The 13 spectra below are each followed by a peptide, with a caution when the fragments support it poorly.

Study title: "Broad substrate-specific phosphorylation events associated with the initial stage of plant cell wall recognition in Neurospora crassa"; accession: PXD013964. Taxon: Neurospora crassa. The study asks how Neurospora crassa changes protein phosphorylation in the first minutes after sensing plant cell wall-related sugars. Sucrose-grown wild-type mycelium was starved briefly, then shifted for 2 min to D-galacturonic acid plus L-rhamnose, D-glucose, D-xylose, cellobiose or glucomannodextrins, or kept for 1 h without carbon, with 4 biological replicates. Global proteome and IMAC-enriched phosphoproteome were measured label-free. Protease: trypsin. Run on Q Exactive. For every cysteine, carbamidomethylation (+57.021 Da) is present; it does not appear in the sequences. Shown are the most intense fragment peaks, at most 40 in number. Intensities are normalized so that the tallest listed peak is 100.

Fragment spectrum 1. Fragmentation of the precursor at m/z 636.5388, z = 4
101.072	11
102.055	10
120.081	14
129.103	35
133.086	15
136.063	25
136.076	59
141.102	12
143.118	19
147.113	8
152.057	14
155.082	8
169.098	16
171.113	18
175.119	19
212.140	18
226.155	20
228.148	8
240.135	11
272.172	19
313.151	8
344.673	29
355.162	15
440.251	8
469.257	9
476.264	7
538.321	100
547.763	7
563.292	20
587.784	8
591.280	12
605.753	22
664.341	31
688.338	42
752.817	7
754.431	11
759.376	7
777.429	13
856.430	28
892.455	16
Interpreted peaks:
- y1 +R, 175.119
- y6, 591.280
- y7 +P, 688.338
- y7 2+, 344.673
- y8 +A, 759.376
- y9 +P, 856.430
- b2 +RA, 228.148
- b5 +PGS, 469.257
- b12 2+, 605.753
- b15-H2O 2+, 752.817
- PSQ internal, 313.151
- Imm-Q, 101.072
- Imm-Y, 136.076
Possible peptides: {"RAPGSS[Phospho]PDHGPAPSQYPAPGSQSGR isolated at M+2": "80%", "none of these": "20%"}
Precursor neutral mass: 2542.126 Da (M+2 peak)

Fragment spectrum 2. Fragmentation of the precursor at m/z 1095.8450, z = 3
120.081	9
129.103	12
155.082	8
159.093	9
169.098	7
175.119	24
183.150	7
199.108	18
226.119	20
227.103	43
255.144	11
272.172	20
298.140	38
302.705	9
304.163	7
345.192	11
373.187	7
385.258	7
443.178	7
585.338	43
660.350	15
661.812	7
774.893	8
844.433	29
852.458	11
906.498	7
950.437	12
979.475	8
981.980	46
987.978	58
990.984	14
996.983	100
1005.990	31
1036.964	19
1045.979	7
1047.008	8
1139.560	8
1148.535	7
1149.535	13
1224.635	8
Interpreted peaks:
- y1 +R, 175.119
- y2 +E, 304.163
- y5 +PAI, 585.338
- y8 +PST[Phospho], 950.437
- y12 2+, 661.812
- y8-H3PO4, 852.458
- y12-H3PO4, 1224.635
- Imm-F, 120.081
Possible peptides: {"TSEPESEPSPLPEAITPEAPGAFPST[Phospho]PAIER isolated at M+1": "40%", "TSEPESEPSPLPEAITPEAPGAFPS[Phospho]TPAIER isolated at M+1": "20%", "none of these": "40%"}
Localization is not certain.
Precursor neutral mass: 3284.513 Da (M+1 peak)

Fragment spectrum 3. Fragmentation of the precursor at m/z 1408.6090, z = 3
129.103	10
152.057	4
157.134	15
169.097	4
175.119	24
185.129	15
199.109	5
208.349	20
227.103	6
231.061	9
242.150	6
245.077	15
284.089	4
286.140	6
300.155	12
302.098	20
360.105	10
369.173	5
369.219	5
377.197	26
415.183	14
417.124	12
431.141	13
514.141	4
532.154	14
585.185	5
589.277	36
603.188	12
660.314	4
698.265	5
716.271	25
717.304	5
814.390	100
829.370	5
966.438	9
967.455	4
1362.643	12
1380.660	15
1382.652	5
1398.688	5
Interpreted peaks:
- y1 +R, 175.119
- y3 +MA, 377.197
- y5 +PD, 589.277
- y6 +A, 660.314
- y8 +PG, 814.390
- b2 +IA, 185.129
- b3 +D, 300.155
- b4 +D, 415.183
- b7 +EGD, 716.271
- y5-H2O 2+, 286.140
- y14-H3PO4, 1380.660
- b7-H2O, 698.265
- a2, 157.134
- AP internal, 169.097
- PE-CO internal, 199.109
- PE internal, 227.103
- DD internal, 231.061
- IQ internal, 242.150
- DE internal, 245.077
- ADD internal, 302.098
- DDE internal, 360.105
- DDEG internal, 417.124
- ADDE internal, 431.141
Possible peptides: {"IADDEGDIQMGDDDLQFNVADHSEIPEGLST[Phospho]PGAPDMAR isolated at M+2": "60%", "IADDEGDIQMGDDDLQFNVADHSEIPEGLS[Phospho]TPGAPDMAR isolated at M+2": "30%"}
Localization is not certain.
Precursor neutral mass: 4222.805 Da (M+2 peak)

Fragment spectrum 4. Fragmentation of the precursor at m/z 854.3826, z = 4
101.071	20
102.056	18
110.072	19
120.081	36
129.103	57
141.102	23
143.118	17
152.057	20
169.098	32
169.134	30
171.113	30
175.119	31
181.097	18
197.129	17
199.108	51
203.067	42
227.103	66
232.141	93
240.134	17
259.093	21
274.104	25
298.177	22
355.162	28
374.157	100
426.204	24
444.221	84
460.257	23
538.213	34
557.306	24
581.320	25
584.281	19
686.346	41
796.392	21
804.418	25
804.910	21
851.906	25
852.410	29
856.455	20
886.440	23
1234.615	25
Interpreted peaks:
- y5, 584.281
- y15 2+, 796.392
- b2 +SD, 203.067
- b3 +A, 274.104
- y1-H2O, 129.103
- y8-H2O 2+, 426.204
- y17-H3PO4 2+, 886.440
- Imm-Q, 101.071
- Imm-H, 110.072
Possible peptides: {"SDAPAADAATADATGDAAPT[Phospho]PDAPVKDVADGDHQK isolated at M+2": "55%", "none of these": "45%"}
Precursor neutral mass: 3413.501 Da (M+2 peak)

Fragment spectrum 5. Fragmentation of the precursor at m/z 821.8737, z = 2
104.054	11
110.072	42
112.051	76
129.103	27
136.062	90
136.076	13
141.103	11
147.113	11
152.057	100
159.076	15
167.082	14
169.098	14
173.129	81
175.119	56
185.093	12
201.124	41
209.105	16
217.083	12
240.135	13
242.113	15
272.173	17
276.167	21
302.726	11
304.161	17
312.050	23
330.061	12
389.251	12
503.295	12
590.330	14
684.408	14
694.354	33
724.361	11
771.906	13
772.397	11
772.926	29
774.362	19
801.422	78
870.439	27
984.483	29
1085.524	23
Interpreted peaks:
- y1 +R, 175.119
- y2 +T, 276.167
- y3 +L, 389.251
- y4 +N, 503.295
- y5 +S, 590.330
- y7 +PN, 801.422
- b2 +SL, 201.124
- y8-H3PO4, 870.439
- y9-H3PO4, 984.483
- a2, 173.129
Possible peptides: {"SLTGTTNS[Phospho]PNSNLTR": "99%"}
Modified residues: phosphorylation on S8
Intensity explained: 34%
Cleavages seen: 7 of 14
Precursor neutral mass: 1641.733 Da
Stretches of unproven order: S1-L2, T3-S8, P9-N10

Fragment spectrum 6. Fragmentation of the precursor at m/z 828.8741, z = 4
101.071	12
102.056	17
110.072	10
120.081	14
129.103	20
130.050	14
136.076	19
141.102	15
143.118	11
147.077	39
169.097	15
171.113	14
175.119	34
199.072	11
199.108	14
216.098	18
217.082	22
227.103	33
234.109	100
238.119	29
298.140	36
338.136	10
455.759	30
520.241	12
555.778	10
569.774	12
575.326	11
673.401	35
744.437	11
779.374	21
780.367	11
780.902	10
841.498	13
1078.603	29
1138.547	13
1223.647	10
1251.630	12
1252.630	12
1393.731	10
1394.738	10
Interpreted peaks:
- y1 +R, 175.119
- y7, 673.401
- y8 +A, 744.437
- y9 +P, 841.498
- b2 +GL, 171.113
- y10-H3PO4 2+, 455.759
- y12-H3PO4, 1078.603
- y13-H3PO4 2+, 575.326
- a2, 143.118
- GSA internal, 216.098
- PEA internal, 298.140
- Imm-Q, 101.071
- Imm-E, 102.056
- Imm-H, 110.072
- Imm-Y, 136.076
Possible peptides: {"GLELHAT[Phospho]GGSASQEQYEPEAPAS[Phospho]PAGGISALR isolated at M+1": "30%", "GLELHATGGS[Phospho]ASQEQYEPEAPAS[Phospho]PAGGISALR isolated at M+1": "25%", "GLELHATGGSAS[Phospho]QEQYEPEAPAS[Phospho]PAGGISALR isolated at M+1": "25%", "GLELHATGGSASQEQY[Phospho]EPEAPAS[Phospho]PAGGISALR isolated at M+1": "5%"}
Localization is not certain.
Precursor neutral mass: 3311.467 Da (M+1 peak)

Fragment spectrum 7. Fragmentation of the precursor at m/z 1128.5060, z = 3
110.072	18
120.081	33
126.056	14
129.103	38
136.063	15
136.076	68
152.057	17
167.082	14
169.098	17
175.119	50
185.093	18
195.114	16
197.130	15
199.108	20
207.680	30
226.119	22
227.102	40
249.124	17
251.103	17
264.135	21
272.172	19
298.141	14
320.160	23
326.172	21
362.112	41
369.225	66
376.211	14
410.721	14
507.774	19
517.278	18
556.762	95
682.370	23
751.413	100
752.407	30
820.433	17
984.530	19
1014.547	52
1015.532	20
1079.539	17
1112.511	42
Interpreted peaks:
- y1 +R, 175.119
- y2 +P, 272.172
- y3 +P, 369.225
- y7, 751.413
- y7 2+, 376.211
- y10 +PPS[Phospho], 1112.511
- y10 2+, 556.762
- b2 +TF, 249.124
- b3 +A, 320.160
- y8-H3PO4, 820.433
- y8-H3PO4 2+, 410.721
- y10-H3PO4, 1014.547
- y10-H3PO4 2+, 507.774
- PS-H2O internal, 167.082
- PS internal, 185.093
- PP internal, 195.114
- TP internal, 199.108
- PPS[Phospho] internal, 362.112
- Imm-F, 120.081
Possible peptides: {"TFALSDGFVGTDPSPSSCSSSALPPS[Phospho]PPSTPPR": "90%"}
Modified residues: phosphorylation on S26
Intensity explained: 57%
Cleavages seen: 7 of 32
Precursor neutral mass: 3382.496 Da
Stretches of unproven order: T1-F2, L4-L23, P24-S26, P27-T30

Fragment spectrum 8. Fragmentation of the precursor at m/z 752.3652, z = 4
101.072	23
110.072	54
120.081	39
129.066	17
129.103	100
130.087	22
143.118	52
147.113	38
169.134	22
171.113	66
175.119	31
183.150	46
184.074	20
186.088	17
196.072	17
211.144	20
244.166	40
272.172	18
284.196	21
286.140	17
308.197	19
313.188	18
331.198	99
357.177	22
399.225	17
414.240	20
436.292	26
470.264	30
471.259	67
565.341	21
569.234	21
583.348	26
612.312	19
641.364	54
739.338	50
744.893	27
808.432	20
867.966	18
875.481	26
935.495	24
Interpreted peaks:
- y1 +K, 147.113
- y2 +P, 244.166
- y3 +S, 331.198
- y6 +GSH, 612.312
- y8 +PV, 808.432
- y14 2+, 739.338
- b2 +LG, 171.113
- b3 +L, 284.196
- b4 +D, 399.225
- b5 +A, 470.264
- b6 +I, 583.348
- y1-H2O, 129.103
- y1-NH3, 130.087
- y3-H2O, 313.188
- b6-H2O, 565.341
- a2, 143.118
- GQ internal, 186.088
- GLD internal, 286.140
- GLDA internal, 357.177
- Imm-Q, 101.072
- Imm-H, 110.072
Possible peptides: {"LGLDAILGQSSTAVSN[Deamidated]T[Phospho]DGKTSPVGSHSPK isolated at M+1": "40%", "LGLDAILGQSSTAVSNTDGKTS[Phospho]PVGSHSPK isolated at M+2": "20%", "LGLDAILGQ[Deamidated]SSTAVSNT[Phospho]DGKTSPVGSHSPK isolated at M+1": "10%", "LGLDAILGQSSTAVSNTDGKT[Phospho]SPVGSHSPK isolated at M+2": "5%", "none of these": "25%"}
Precursor neutral mass: 3005.432 Da (M+1 peak)

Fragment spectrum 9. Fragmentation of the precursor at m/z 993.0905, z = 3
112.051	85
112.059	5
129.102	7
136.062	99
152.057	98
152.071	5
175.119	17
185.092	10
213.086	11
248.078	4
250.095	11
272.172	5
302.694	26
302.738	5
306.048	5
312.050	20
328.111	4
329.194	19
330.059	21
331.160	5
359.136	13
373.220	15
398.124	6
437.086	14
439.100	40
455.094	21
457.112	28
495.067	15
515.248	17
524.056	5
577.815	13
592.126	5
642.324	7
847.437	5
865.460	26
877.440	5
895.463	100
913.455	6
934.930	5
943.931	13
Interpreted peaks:
- y1 +R, 175.119
- y2 +P, 272.172
- y3 +G, 329.194
- y6 +PTD, 642.324
- b2 +DP, 213.086
- b3 +D, 328.111
- a2, 185.092
Possible peptides: {"DPDPTDTPQDQAGSDQSKVPSS[Phospho]PTDGPR isolated at M+2": "20%", "DPDPTDT[Phospho]PQDQAGSDQSKVPSSPTDGPR isolated at M+2": "15%", "DPDPTDTPQDQAGSDQS[Phospho]KVPSSPTDGPR isolated at M+2": "10%", "DPDPTDTPQDQAGSDQSKVPS[Phospho]SPTDGPR isolated at M+2": "5%", "none of these": "50%"}
Localization is not certain.
Precursor neutral mass: 2976.250 Da (M+2 peak)

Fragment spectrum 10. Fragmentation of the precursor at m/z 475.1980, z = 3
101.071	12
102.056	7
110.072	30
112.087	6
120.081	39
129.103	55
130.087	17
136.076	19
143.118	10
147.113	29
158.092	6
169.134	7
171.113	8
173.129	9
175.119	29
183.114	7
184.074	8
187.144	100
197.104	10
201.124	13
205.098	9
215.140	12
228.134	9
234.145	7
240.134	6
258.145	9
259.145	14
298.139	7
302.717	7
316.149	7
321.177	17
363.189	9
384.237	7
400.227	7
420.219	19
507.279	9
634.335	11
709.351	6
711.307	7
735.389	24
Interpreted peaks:
- y1 +R, 175.119
- y4 +SAS, 420.219
- y1-NH3, 158.092
- b2-NH3, 197.104
- b7-H3PO4, 711.307
- Imm-E, 102.056
- Imm-H, 110.072
- Imm-R-NH3, 112.087
Possible peptides: {"GRPSES[Phospho]DGHSASR isolated at M+1": "50%", "GRPS[Phospho]ESDGHSASR isolated at M+1": "30%", "none of these": "20%"}
Localization is not certain.
Precursor neutral mass: 1422.572 Da (M+1 peak)

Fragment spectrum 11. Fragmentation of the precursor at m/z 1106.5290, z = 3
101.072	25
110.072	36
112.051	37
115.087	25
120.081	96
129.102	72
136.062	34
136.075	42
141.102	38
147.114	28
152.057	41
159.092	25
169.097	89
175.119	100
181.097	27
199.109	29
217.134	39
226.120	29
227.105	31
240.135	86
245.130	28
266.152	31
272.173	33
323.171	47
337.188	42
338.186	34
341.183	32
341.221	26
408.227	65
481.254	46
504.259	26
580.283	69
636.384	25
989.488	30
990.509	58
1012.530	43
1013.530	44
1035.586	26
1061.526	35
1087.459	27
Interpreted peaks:
- y1 +R, 175.119
- y5, 580.283
- y9, 1087.459
- y20 2+, 1061.526
- y9-H3PO4, 989.488
- y20-H3PO4 2+, 1012.530
- PAA internal, 240.135
- APP internal, 266.152
- APPA internal, 337.188
- TPAA internal, 341.183
- PPAAA internal, 408.227
- Imm-Q, 101.072
- Imm-F, 120.081
- Imm-W, 159.092
Possible peptides: {"STPAATFSWSSAPPAAAPSTTLKPQT[Phospho]TGSNFR isolated at M+2": "40%", "STPAATFSWSSAPPAAAPSTTLKPQTT[Phospho]GSNFR isolated at M+2": "20%", "none of these": "40%"}
Localization is not certain.
Precursor neutral mass: 3316.565 Da (M+2 peak)

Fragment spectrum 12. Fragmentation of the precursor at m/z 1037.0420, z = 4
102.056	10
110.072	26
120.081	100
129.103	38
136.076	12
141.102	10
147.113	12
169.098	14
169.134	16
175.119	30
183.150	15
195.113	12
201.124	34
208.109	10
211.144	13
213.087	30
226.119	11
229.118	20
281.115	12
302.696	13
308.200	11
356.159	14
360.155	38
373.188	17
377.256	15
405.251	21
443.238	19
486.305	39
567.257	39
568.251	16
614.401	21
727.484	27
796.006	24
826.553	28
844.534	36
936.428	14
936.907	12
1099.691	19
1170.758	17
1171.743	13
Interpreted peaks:
- y1 +R, 175.119
- y4 +PIT, 486.305
- y5 +K, 614.401
- y6 +L, 727.484
- y7 +V, 826.553
- y10 +SSV, 1099.691
- y15 2+, 796.006
- y16 2+ +P, 844.534
- b2 +QP, 226.119
- b3 +F, 373.188
- b2-H2O, 208.109
- b3-NH3, 356.159
- b5-H2O, 567.257
- AP-CO internal, 141.102
- AP internal, 169.098
- PL-CO internal, 183.150
- PP internal, 195.113
- SL internal, 201.124
- PL internal, 211.144
- PD internal, 213.087
- PPL internal, 308.200
- FPD internal, 360.155
- PPPL internal, 405.251
- Imm-H, 110.072
- Imm-F, 120.081
- Imm-Y, 136.076
Possible peptides: {"QPFPDPPSAQYSLVDHQS[Phospho]PVNAPPPLIASSVVLKPITR isolated at M+2": "60%", "QPFPDPPSAQYS[Phospho]LVDHQSPVNAPPPLIASSVVLKPITR isolated at M+2": "10%", "QPFPDPPS[Phospho]AQYSLVDHQSPVNAPPPLIASSVVLKPITR isolated at M+2": "10%", "none of these": "20%"}
Localization is not certain.
Precursor neutral mass: 4144.139 Da (M+2 peak)

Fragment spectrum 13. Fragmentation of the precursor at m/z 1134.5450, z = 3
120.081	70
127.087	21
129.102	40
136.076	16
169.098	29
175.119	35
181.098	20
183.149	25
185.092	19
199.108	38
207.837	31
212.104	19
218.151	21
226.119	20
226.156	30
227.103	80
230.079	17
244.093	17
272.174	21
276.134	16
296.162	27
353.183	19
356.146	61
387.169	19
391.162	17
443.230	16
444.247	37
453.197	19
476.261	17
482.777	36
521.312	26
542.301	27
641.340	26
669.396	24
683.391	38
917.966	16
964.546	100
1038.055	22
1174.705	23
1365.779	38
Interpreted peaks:
- y1 +R, 175.119
- b7, 542.301
Possible peptides: {"IGLGGGSGHGRAQSATTSGPN[Deamidated]GVSGLPRPGS[Phospho]GM[Oxidation]GLR isolated at M+1": "35%", "IGLGGGSGHGRAQSATTSGPNGVSGLPRPGS[Phospho]GM[Oxidation]GLR isolated at M+2": "5%", "IGLGGGSGHGRAQ[Deamidated]SATTSGPNGVSGLPRPGS[Phospho]GM[Oxidation]GLR isolated at M+1": "5%", "none of these": "55%"}
A deamidated peptide is hard to tell from a heavier isotope of the unmodified one.
Precursor neutral mass: 3400.613 Da (M+1 peak)